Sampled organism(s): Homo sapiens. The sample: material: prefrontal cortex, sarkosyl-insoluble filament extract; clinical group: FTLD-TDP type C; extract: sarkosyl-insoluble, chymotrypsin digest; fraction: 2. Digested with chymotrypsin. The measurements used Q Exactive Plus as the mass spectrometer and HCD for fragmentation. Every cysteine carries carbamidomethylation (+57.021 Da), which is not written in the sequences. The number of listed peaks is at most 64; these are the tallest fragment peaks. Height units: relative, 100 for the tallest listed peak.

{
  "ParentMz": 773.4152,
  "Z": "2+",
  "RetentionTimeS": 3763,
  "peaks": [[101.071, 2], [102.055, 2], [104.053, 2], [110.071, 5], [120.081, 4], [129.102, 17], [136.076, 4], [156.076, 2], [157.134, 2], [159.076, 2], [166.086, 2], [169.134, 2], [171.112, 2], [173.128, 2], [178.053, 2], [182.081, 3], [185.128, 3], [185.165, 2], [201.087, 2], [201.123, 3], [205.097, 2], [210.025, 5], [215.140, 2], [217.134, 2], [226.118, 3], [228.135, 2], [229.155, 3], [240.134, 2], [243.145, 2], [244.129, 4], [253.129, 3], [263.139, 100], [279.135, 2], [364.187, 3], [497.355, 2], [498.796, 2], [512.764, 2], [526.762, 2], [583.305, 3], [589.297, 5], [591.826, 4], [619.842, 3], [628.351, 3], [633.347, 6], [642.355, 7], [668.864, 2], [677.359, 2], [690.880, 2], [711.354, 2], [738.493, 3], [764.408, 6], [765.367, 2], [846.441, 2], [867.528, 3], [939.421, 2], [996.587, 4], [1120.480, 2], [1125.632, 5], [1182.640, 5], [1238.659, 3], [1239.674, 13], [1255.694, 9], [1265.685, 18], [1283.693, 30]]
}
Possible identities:
1. KVIRLQEEEGTPF | confident
PTMs: none
Molecular formula: C69H112N18O22
Matched intensity: 64%
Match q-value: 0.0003
Protein: Cyclin-dependent kinase 14 (CDK14, O94921)
Observed mass: 1544.816 Da
Stretches of unproven order: K1-R4, L5-Q6
Peak identities: [(166.09, "y1"), (263.14, "y2"), (364.19, "y3"), (497.36, "b4"), (738.49, "b6"), (867.53, "b7"), (996.59, "b8"), (498.80, "b8²⁺"), (1125.63, "b9"), (1182.64, "b10"), (591.83, "b10²⁺"), (1283.69, "b11"), (642.36, "b11²⁺"), (690.88, "b12²⁺"), (583.31, "b10-NH3²⁺"), (1265.69, "b11-H2O"), (633.35, "b11-H2O²⁺"), (1255.69, "a11"), (764.41, "prec-H2O²⁺"), (159.08, "internal GT"), (101.07, "imm. Q"), (102.06, "imm. E"), (120.08, "imm. F")]